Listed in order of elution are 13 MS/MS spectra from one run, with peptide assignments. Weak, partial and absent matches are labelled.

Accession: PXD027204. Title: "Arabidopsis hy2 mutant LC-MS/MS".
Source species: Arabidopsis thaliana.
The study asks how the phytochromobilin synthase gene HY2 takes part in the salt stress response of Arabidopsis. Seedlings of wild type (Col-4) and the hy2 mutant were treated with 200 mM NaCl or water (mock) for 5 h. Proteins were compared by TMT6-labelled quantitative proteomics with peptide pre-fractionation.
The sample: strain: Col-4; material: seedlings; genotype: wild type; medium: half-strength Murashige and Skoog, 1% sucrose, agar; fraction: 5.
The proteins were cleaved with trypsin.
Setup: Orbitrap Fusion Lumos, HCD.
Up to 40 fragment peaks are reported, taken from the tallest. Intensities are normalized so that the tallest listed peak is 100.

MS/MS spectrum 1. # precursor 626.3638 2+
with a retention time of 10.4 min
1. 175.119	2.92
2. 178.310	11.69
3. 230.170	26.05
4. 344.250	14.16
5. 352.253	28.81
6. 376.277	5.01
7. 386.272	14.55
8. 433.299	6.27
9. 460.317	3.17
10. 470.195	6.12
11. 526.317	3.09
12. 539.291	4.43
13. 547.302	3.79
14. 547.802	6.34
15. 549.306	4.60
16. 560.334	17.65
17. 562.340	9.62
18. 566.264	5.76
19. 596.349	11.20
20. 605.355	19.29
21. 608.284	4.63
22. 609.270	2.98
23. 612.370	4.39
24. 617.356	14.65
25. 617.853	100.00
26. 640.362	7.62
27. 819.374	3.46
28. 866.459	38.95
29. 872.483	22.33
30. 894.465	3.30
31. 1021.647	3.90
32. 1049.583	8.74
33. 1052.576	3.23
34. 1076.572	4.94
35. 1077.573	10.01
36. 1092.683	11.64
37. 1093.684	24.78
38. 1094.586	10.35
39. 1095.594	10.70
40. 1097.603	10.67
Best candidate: unidentified
Measured neutral mass: 1250.713 Da

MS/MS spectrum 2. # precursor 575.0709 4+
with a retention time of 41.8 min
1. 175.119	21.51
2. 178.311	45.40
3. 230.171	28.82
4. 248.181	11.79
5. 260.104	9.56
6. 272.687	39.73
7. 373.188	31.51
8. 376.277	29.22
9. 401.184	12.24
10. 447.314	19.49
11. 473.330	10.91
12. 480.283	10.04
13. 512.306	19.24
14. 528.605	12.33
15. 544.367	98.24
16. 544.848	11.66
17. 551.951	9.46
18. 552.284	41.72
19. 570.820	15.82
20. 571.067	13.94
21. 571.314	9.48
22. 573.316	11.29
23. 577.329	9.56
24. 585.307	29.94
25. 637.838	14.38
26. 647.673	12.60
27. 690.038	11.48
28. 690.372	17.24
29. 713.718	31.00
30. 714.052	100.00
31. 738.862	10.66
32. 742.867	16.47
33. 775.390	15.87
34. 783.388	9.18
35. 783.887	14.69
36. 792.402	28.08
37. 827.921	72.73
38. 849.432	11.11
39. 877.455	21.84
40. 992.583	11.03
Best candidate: no peptide assigned
Measured neutral mass: 2296.254 Da

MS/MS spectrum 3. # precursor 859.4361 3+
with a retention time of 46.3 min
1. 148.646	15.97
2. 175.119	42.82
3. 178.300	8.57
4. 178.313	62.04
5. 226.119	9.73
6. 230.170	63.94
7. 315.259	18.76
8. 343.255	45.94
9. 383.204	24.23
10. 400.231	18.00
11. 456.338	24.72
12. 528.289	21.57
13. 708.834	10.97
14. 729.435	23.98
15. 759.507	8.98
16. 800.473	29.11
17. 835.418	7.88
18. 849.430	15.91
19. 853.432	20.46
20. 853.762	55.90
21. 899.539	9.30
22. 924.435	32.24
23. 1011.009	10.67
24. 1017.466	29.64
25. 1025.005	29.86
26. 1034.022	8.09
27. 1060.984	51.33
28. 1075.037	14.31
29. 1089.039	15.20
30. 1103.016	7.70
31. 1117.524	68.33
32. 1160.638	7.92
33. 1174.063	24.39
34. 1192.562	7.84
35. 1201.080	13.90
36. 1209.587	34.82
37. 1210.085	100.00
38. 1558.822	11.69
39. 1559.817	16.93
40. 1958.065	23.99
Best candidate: (tmt)-LLSGEAVSSSPQQQQQEQPQR and a sodium ion in place of a proton (+21.982 Da), position not fixed by the fragments (probable, 90%)
Measured neutral mass: 2575.286 Da
What each peak is: y1 +R (175.119), y3 +PQ (400.231), y4 +Q (528.289), y11++ (708.834), y16++ (924.435), y18++ +GE (1017.466), y19++ +S (1060.984), y20++ +L (1117.524), b1 +(tmt)-L (343.255), b2 +L (456.338), b5 +SGE (729.435), b6 +A (800.473), b7 +V (899.539), b10 +SSS (1160.638), y3-NH3 (383.204), a1 (315.259), parent-H2O+++ (853.432), parent-NH3+++ (853.762), int(PQ) (226.119), cleaved tag (230.170)

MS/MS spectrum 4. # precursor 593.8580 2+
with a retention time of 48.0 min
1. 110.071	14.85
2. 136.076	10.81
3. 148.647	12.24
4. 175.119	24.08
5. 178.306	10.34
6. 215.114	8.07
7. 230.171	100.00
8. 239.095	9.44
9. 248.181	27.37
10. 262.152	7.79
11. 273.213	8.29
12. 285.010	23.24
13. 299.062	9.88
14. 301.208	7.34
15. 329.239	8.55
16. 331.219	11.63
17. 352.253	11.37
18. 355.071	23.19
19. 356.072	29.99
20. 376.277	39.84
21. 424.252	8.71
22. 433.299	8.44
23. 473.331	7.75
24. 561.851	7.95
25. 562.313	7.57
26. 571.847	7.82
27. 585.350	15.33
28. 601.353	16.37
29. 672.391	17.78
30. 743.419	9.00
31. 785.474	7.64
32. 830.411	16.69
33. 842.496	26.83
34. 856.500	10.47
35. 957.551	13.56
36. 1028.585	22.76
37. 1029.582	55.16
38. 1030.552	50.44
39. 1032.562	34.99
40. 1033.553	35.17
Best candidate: (tmt)-TINNLGIGR (confident, 99%)
Mods: a TMT 6/10/11-plex tag on the N-terminus
Backbone bonds with an ion: 6 of 8
Measured neutral mass: 1185.701 Da
Order not fixed by the main ion series: I7-G8
What each peak is: y1 +R (175.119), y7 (743.419), y8 +I (856.500), b1 +(tmt)-T (331.219), b4 +INN (672.391), b5 +L (785.474), b6 +G (842.496), y2-NH3 (215.114), parent-NH3++ (585.350), cleaved tag (230.171)

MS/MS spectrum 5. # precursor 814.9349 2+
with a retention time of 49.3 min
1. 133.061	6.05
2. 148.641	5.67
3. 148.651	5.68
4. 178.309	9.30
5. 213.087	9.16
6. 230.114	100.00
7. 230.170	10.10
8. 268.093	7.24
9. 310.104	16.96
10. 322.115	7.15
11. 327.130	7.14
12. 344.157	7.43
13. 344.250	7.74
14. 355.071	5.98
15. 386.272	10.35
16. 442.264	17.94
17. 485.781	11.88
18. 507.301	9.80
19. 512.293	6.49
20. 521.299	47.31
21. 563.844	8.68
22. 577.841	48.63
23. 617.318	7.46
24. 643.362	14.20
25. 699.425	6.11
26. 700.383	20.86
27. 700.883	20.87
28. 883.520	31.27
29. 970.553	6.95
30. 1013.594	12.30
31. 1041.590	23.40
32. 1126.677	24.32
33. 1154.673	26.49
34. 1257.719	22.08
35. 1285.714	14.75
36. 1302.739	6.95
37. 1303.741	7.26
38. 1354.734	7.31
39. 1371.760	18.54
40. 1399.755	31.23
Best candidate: (tmt)-RPITADSALMNPN (confident, 99%)
Mods: a TMT 6/10/11-plex tag on the N-terminus
Backbone bonds with an ion: 8 of 12
Measured neutral mass: 1627.855 Da
Order not fixed by the main ion series: P2-D6
What each peak is: y1 +N (133.061), y2 +P (230.114), y3 +N (344.157), b1 +(tmt)-R (386.272), b6 (883.520), b6++ (442.264), b7 +S (970.553), b7++ (485.781), b8 +A (1041.590), b8++ (521.299), b9 +L (1154.673), b9++ (577.841), b10 +M (1285.714), b10++ (643.362), b11 +N (1399.755), b11++ (700.383), y2-NH3 (213.087), y3-NH3 (327.130), b8-H2O++ (512.293), a8 (1013.594), a9 (1126.677), a10 (1257.719), a11 (1371.760), cleaved tag (230.170), b11++ iso1 (700.883)

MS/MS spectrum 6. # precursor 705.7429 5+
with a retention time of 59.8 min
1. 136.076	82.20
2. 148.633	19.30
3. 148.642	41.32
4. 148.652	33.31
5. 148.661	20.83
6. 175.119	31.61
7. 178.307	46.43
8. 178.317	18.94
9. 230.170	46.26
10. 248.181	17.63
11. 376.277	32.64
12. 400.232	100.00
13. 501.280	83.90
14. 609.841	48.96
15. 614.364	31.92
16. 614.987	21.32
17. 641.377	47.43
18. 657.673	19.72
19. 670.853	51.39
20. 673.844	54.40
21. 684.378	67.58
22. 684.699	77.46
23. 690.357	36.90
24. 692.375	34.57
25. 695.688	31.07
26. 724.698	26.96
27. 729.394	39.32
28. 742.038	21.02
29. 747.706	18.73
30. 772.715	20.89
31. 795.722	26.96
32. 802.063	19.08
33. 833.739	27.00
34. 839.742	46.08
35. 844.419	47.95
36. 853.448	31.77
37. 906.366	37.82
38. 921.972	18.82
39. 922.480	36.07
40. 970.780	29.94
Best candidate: (tmt)-FHSMEK(tmt)PQFDHQNSSGSNYDDLTPQR selected as M+1 (confident, 98%)
Mods: a TMT 6/10/11-plex tag on the N-terminus and a TMT 6/10/11-plex tag on K6
Backbone bonds with an ion: 14 of 25
Measured neutral mass: 3523.678 Da (M+1 peak)
Order not fixed by the main ion series: F1-K6, P7-D10, S15-G16, S17-N18, P24-Q25
What each peak is: y1 +R (175.119), y3 +PQ (400.232), y4 +T (501.280), y5 +L (614.364), y6 +D (729.394), y7 +D (844.419), b6++ (609.841), b10++ (853.448), b11++ +H (921.972), b11+++ (614.987), b12+++ +Q (657.673), b13+++ +N (695.688), b14+++ +S (724.698), b16+++ +SG (772.715), b18+++ +SN (839.742), b21+++ +YDD (970.780), immonium Y (136.076), cleaved tag (230.170), b11++ iso1 (922.480)

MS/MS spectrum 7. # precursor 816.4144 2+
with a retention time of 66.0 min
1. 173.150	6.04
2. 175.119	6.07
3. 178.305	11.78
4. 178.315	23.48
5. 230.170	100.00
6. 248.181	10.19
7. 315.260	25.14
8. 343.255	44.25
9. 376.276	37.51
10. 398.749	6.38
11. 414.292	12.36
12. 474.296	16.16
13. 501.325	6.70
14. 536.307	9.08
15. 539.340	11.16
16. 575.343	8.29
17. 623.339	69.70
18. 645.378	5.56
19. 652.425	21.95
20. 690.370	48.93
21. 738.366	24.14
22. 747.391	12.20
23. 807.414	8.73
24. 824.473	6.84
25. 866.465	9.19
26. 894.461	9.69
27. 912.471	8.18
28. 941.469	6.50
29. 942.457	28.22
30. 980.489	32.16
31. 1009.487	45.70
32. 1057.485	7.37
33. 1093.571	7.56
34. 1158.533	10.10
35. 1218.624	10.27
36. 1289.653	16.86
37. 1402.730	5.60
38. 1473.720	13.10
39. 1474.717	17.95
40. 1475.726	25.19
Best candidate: (tmt)-LMTDGFN(deam)SC(cam)K(tmt) (confident, 99%)
Mods: a TMT 6/10/11-plex tag on the N-terminus, deamidation on N7, carbamidomethylation on C9 and a TMT 6/10/11-plex tag on K10
Backbone bonds with an ion: 9 of 9
Measured neutral mass: 1630.814 Da
Order not fixed by the main ion series: none
What each peak is: y1 +K(tmt) (376.276), y2 +C(cam) (536.307), y3 +S (623.339), y4 +N(deam) (738.366), y6 +GF (942.457), y7 +D (1057.485), y8 +T (1158.533), b1 +(tmt)-L (343.255), b2 +M (474.296), b3 +T (575.343), b4 +D (690.370), b5 +G (747.391), b6 +F (894.461), b7 +N(deam) (1009.487), a1 (315.260), a6 (866.465), parent-H2O++ (807.414), cleaved tag (230.170)

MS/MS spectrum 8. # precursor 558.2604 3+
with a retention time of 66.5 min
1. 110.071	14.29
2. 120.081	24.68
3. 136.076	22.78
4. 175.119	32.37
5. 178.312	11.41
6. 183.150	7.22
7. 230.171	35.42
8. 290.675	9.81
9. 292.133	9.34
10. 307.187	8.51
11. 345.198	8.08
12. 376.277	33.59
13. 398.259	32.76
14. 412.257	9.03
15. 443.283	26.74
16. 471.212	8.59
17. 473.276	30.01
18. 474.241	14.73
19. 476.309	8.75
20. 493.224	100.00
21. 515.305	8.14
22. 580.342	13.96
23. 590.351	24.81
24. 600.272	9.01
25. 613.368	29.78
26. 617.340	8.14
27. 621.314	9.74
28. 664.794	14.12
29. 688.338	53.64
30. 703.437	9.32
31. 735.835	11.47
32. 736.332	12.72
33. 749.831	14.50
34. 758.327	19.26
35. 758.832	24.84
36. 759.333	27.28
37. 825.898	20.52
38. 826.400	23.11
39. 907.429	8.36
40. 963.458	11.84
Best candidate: unidentified
Measured neutral mass: 1671.759 Da

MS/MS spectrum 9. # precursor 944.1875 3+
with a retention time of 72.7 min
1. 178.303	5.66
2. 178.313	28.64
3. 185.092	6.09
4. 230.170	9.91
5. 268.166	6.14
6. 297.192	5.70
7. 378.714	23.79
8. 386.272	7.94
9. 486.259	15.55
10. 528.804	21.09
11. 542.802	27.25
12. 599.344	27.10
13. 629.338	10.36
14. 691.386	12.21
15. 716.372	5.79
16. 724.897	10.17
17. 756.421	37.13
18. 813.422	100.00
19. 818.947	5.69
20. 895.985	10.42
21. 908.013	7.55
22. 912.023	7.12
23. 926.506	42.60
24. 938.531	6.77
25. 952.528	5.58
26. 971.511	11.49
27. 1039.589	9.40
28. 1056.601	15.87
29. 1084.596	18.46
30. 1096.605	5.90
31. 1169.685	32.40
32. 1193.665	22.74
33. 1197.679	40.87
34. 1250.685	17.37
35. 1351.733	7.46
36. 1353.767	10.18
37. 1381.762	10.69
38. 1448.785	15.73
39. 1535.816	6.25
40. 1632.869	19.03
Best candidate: (tmt)-RPSAN(deam)GTGILPSPTGPGILPSPAQGTR selected as M+1 (probable, 90%)
Mods: a TMT 6/10/11-plex tag on the N-terminus and deamidation on N5
Backbone bonds with an ion: 16 of 26
Measured neutral mass: 2829.541 Da (M+1 peak)
Order not fixed by the main ion series: P2-N5, G6-G8, P22-R27
What each peak is: y6 (629.338), y7 +S (716.372), y8 +P (813.422), y9 +L (926.506), y10 +I (1039.589), y11 +G (1096.605), y12 +P (1193.665), y13 +G (1250.685), y14 +T (1351.733), y15 +P (1448.785), y15++ (724.897), y16 +S (1535.816), y17 +P (1632.869), b1 +(tmt)-R (386.272), b5 (756.421), b5++ (378.714), b8 +GTG (971.511), b8++ (486.259), b9 +I (1084.596), b9++ (542.802), b10 +L (1197.679), b10++ (599.344), b12 +PS (1381.762), b12++ (691.386), b15++ +PTG (818.947), b17++ +PG (895.985), b18++ +I (952.528), a9 (1056.601), a10 (1169.685), a12 (1353.767), int(PS) (185.092), int(PGI) (268.166), cleaved tag (230.170)

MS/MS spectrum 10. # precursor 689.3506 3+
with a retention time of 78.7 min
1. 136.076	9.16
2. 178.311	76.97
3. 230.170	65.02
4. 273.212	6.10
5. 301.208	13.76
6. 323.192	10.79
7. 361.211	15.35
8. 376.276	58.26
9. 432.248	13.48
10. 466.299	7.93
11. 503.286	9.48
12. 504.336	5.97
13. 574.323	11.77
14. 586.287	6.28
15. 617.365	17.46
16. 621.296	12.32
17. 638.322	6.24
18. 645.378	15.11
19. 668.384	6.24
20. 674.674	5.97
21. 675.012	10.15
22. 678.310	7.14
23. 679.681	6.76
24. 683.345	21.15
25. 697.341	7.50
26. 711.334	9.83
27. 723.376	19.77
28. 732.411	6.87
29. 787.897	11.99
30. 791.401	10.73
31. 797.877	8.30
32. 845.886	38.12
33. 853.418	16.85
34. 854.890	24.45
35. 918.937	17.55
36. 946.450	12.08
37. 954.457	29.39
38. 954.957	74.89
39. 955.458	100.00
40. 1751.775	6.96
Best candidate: no peptide assigned
Measured neutral mass: 2065.030 Da

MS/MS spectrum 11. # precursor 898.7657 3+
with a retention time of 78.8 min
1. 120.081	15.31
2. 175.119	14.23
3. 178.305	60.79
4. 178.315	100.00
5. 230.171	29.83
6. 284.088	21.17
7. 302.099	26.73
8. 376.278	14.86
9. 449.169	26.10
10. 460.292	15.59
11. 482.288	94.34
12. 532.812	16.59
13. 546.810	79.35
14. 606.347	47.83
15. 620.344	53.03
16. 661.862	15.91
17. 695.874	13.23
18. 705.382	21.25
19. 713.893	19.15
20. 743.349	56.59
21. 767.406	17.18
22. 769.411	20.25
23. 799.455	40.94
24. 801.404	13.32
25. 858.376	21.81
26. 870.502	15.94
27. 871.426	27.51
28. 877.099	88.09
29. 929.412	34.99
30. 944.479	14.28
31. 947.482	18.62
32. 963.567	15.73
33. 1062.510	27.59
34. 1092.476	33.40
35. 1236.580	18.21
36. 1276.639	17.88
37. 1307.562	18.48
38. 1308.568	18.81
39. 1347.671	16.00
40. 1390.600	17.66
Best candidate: (tmt)-K(tmt)FNDEFM(ox)SQYADNFGYSR selected as M+1 (confident, 99%)
Mods: a TMT 6/10/11-plex tag on the N-terminus, a TMT 6/10/11-plex tag on K1 and oxidation on M7
Backbone bonds with an ion: 9 of 17
Measured neutral mass: 2693.275 Da (M+1 peak)
Order not fixed by the main ion series: K1-D4, S8-Q9, N13-S17
What each peak is: y1 +R (175.119), y6 (743.349), y7 +D (858.376), y8 +A (929.412), y9 +Y (1092.476), y11 +SQ (1307.562), b4 (963.567), b4++ (482.288), b5++ +E (546.810), b6++ +F (620.344), b9++ +M(ox)SQ (801.404), y12-CH4SO (1390.600), parent-CH4SO+++ (877.099), immonium F (120.081), cleaved tag (230.171), y11 iso1 (1308.568)

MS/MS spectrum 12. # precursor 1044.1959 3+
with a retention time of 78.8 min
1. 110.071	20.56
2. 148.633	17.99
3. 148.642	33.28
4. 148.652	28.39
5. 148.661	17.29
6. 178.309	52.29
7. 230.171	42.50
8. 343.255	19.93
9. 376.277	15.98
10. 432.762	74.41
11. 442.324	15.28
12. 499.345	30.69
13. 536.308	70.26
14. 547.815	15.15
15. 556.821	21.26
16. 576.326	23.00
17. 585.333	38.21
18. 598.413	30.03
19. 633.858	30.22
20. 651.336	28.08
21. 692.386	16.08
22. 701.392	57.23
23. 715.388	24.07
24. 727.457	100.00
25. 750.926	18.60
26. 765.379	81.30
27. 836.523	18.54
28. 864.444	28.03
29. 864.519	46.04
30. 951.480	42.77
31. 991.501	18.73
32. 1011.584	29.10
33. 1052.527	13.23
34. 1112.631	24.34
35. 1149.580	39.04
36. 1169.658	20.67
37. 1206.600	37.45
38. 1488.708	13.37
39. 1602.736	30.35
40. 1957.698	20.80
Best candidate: (tmt)-IVGVEHFTGPYVND(-h2o)GQGPTSVNDC(cam)K(tmt) (probable, 85%)
Mods: a TMT 6/10/11-plex tag on the N-terminus, dehydration on D14, carbamidomethylation on C24 and a TMT 6/10/11-plex tag on K25
Backbone bonds with an ion: 22 of 24
Measured neutral mass: 3129.566 Da
Order not fixed by the main ion series: D14-Q16
What each peak is: y1 +K(tmt) (376.277), y2 +C(cam) (536.308), y3 +D (651.336), y4 +N (765.379), y5 +V (864.444), y6 +S (951.480), y7 +T (1052.527), y8 +P (1149.580), y9 +G (1206.600), y12 +D(-h2o)GQ (1488.708), y13 +N (1602.736), b1 +(tmt)-I (343.255), b2 +V (442.324), b3 +G (499.345), b4 +V (598.413), b5 +E (727.457), b6 +H (864.519), b6++ (432.762), b7 +F (1011.584), b8 +T (1112.631), b8++ (556.821), b9 +G (1169.658), b9++ (585.333), b10++ +P (633.858), b11++ +Y (715.388), b17++ (991.501), b8-H2O++ (547.815), b9-H2O++ (576.326), a6 (836.523), immonium H (110.071), cleaved tag (230.171)

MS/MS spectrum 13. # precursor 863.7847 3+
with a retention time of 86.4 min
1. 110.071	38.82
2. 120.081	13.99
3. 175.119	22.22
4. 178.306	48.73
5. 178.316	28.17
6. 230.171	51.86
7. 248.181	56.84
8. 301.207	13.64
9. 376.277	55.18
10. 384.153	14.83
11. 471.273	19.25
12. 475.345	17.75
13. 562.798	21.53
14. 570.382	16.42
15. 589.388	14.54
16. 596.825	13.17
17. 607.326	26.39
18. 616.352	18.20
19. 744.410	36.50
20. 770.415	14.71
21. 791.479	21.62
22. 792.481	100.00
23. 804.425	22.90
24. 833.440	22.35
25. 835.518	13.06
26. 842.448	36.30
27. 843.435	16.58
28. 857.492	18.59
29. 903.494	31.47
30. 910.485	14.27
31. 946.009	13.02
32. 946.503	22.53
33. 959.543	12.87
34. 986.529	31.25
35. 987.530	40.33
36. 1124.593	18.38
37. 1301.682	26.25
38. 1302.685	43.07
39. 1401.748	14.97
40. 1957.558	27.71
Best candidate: (tmt)-ALSDAGLTVEDVHM(ox)VEVIGSGSR selected as M+2 (probable, 85%); (tmt)-ALSDAGLTVEDVH(ox)MVEVIGSGSR selected as M+2 (unlikely, 5%)
The fragments leave the site open.
Mods: a TMT 6/10/11-plex tag on the N-terminus and oxidation on M14
Backbone bonds with an ion: 8 of 22
Measured neutral mass: 2588.332 Da (M+2 peak)
Order not fixed by the main ion series: L2-D4, A5-G6, T8-D11, V12-M14, E16-S22
What each peak is under the best match: y1 +R (175.119), y8 (804.425), y9 +V (903.494), b1 +(tmt)-A (301.207), b4 +LSD (616.352), b6 +AG (744.410), b7 +L (857.492), b11 (1301.682), y10-CH4SO (986.529), immonium H (110.071), cleaved tag (230.171), y10-CH4SO iso1 (987.530), b11 iso1 (1302.685)